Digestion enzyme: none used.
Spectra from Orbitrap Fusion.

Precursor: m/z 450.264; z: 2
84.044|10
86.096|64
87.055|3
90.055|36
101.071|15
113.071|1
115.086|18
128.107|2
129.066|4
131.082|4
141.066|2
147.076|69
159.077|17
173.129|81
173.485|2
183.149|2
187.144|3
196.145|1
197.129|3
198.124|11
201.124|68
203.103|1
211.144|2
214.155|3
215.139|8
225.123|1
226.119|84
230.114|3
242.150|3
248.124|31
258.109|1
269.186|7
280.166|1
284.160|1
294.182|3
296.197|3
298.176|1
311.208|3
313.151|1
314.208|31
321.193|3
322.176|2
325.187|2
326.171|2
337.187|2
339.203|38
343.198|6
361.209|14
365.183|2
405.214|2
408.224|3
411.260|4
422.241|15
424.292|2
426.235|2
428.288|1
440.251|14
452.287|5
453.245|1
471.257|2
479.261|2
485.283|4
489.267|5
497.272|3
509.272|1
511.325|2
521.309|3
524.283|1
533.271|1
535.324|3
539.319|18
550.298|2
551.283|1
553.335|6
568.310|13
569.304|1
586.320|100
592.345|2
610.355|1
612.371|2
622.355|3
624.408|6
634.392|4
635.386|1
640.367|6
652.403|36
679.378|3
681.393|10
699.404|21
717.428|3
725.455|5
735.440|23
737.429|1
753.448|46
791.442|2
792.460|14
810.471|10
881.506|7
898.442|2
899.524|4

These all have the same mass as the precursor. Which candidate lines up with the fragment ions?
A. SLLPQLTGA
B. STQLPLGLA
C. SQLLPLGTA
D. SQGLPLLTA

Option: A; peptide: SLLPQLTGA. Ion matches (b and y): 14 for A, 3 for B, 6 for C and 2 for D.

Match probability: 99%
Assigned peaks: 84.044 is imm. Q-NH3 | 86.096 is imm. L/I | 90.055 is y1+ | 101.071 is imm. Q | 129.066 is y2-H2O+ | 131.082 is internal-TG-CO | 141.066 is internal-TG-H2O | 147.076 is y2+ | 159.077 is internal-TG | 173.129 is a2+ | 183.149 is internal-LP-CO | 187.144 is internal-LT-CO | 197.129 is internal-LT-H2O | 198.124 is internal-PQ-CO | 201.124 is b2+ | 211.144 is internal-LP | 214.155 is internal-QL-CO | 215.139 is internal-LT | 226.119 is internal-PQ | 230.114 is y3-H2O+ | 242.150 is internal-QL | 248.124 is y3+ | 296.197 is b3-H2O+ | 314.208 is b3+ | 339.203 is internal-LPQ | 343.198 is y4-H2O+ | 361.209 is y4+ | 411.260 is b4+ | 440.251 is internal-PQLT | 452.287 is internal-LLPQ | 471.257 is y5-H2O+ | 489.267 is y5+ | 497.272 is internal-PQLTG | 511.325 is a5+ | 521.309 is b5-H2O+ | 539.319 is b5+ | 568.310 is y6-H2O+ | 586.320 is y6+ | 624.408 is a6+ | 634.392 is b6-H2O+ | 652.403 is b6+ | 681.393 is y7-H2O+ | 699.404 is y7+ | 725.455 is a7+ | 735.440 is b7-H2O+ | 753.448 is b7+ | 792.460 is b8-H2O+ | 810.471 is b8+ | 899.524 is prec+